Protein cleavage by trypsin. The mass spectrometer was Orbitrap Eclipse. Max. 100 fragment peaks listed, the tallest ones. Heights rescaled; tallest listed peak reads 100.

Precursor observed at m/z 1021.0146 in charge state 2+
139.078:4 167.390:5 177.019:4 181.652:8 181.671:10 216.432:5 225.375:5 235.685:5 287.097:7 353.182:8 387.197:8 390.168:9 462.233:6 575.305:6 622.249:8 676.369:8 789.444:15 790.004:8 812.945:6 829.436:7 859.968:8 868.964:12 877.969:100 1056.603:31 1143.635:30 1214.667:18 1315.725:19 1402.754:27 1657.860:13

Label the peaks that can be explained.
462.233	y4+
575.305	y5+ +L
676.369	y6+ +T
789.444	y7+ +L
1056.603	y10+ +PAV
1143.635	y11+ +S
1214.667	y12+ +A
1315.725	y13+ +T
1402.754	y14+ +S
1657.860	y17+ +PSA
829.436	y17++
877.969	y18++ +P
287.097	b3+ +GDN
868.964	y18-H2O++
622.249	b7-NH3+
353.182	int(PPSA)

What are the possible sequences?
GDNPPSASTASPAVLTLTGER
Conf.: very strong

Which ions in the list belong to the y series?
y4, y5, y6, y7, y10, y11, y12, y13, y14, y17 and y18.